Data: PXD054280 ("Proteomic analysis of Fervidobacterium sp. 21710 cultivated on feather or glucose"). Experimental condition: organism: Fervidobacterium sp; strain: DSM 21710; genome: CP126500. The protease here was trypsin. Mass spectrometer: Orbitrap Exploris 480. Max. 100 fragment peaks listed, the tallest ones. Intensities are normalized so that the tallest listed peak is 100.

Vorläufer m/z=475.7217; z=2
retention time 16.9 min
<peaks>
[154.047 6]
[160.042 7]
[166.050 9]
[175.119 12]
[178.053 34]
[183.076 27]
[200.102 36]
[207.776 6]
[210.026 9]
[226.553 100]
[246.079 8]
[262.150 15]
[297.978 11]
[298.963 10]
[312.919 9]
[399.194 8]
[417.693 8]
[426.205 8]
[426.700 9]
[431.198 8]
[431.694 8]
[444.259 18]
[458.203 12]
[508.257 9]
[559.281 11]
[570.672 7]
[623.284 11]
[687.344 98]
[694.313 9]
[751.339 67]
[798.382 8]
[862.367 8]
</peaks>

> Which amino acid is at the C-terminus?
R, arginine.

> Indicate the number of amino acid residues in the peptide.
Number of residues: 9.

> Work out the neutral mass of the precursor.
First m/z − 1.00728, then × 2: 949.429 Da.

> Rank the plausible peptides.
AQGADM(+15.99)VSR (99%)

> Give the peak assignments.
m/z 175.119: y(1)
m/z 183.076: b(2)-NH3
m/z 200.102: b(2)
m/z 262.150: y(2)
m/z 431.198: y(8)-H2O 2+
m/z 431.694: y(8)-NH3 2+
m/z 444.259: y(4)-CH4SO
m/z 508.257: y(4)
m/z 559.281: y(5)-CH4SO
m/z 623.284: y(5)
m/z 687.344: y(7)-CH4SO
m/z 694.313: y(6)
m/z 751.339: y(7)
m/z 862.367: y(8)-NH3

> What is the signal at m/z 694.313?
m/z 694.313 is identified as y(6), representing the last 6 residues (ADMVSR), charge 1+.

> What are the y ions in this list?
y1, y2, y4, y5, y6 and y7.